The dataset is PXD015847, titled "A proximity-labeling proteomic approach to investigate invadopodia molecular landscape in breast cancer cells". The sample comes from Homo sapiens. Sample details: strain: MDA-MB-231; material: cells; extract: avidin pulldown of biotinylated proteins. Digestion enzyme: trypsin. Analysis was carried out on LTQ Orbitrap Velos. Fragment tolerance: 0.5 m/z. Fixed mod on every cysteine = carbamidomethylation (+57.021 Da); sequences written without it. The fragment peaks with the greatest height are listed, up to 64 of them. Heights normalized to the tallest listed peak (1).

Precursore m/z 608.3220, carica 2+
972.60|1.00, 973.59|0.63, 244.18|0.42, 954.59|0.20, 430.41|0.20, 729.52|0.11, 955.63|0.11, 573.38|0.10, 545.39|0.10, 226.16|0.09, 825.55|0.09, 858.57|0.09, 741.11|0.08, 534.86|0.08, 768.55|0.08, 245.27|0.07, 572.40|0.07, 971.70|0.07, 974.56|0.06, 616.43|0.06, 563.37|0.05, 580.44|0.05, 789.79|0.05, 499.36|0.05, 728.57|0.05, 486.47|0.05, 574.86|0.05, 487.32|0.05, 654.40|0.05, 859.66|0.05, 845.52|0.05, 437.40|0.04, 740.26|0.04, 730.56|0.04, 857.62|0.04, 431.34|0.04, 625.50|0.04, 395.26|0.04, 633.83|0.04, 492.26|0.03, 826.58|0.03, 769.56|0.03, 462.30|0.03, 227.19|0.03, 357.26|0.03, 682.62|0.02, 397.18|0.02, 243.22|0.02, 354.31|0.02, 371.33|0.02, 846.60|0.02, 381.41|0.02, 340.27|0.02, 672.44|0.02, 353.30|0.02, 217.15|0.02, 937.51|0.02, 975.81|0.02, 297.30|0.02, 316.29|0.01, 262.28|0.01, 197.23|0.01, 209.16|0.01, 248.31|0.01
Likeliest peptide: FPIEGGQKDPK
Confidence: 99%
Modifications: none
Monoisotopic mass: 1214.6295 Da
Mass error: -0.1 ppm
From protein: SH3 and PX domain-containing protein 2A (SH3PXD2A, Q5TCZ1)
Position in protein: 58-68
Precursor neutral mass: 1214.629 Da
Order not fixed by the main ion series: E4-G5, G6-K8, P10-K11
Peak identities: 226.16 is y2-H2O+, 244.18 is y2+, 245.27 is b2+, 340.27 is b3-H2O+, 486.47 is y9++, 534.86 is y10++, 573.38 is a6+, 654.40 is y6-H2O+, 672.44 is y6+, 729.52 is y7+ or b7+, 857.62 is b8+, 858.57 is y8+, 859.66 is y8+ isotope, 954.59 is b9-H2O+ or y9-NH3+, 971.70 is y9+, 972.60 is b9+, 973.59 is b9+ isotope